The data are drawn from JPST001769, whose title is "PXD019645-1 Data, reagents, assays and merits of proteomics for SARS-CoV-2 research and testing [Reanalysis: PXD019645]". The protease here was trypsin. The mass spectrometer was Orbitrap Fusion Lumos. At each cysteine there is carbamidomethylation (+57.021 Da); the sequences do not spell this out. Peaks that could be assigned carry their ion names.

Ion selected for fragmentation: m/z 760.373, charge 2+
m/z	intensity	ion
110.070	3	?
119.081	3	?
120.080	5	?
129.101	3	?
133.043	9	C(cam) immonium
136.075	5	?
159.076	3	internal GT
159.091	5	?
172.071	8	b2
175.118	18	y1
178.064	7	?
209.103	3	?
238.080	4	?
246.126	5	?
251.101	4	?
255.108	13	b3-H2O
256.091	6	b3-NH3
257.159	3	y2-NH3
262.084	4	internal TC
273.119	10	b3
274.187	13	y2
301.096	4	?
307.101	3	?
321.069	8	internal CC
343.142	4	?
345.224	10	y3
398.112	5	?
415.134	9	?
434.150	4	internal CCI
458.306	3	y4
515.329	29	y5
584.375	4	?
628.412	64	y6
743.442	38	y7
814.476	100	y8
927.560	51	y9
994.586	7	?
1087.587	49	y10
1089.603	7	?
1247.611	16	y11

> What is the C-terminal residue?
Arginine (R)

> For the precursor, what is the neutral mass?
It comes to 1518.731 Da, via (m/z − 1.00728) × 2.

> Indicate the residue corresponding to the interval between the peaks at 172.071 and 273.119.
The spacing of 101.048 matches threonine (T), whose residue mass is 101.048.

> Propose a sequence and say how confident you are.
NGTCCIADLGLAVR
Match confidence: confident

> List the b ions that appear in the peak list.
b2 and b3.

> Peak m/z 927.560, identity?
The identity of the m/z 927.560 peak is y9: the last 9 residues (IADLGLAVR), charge 1+.